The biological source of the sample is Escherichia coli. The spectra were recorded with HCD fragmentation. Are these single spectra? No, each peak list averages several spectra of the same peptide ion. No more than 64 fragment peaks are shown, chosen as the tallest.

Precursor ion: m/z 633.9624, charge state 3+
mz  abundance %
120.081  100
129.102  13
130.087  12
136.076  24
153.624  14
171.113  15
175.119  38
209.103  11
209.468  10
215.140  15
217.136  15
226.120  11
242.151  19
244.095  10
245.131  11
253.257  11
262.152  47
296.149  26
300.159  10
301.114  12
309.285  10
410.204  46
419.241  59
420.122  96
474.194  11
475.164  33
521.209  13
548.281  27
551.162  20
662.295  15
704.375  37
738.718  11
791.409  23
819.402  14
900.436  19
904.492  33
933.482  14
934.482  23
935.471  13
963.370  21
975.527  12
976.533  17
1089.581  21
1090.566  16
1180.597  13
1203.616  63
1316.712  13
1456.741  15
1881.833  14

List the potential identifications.
* C[Carbamidomethyl]EFM[Oxidation]INNALSGVEPFR (confidence 99%)

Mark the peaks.
175.119: y1 +R
419.241: y3 +PF
548.281: y4 +E
704.375: y6 +GV
791.409: y7 +S
904.492: y8 +L
975.527: y9 +A
1089.581: y10 +N
1203.616: y11 +N
1316.712: y12 +I
120.081: immonium F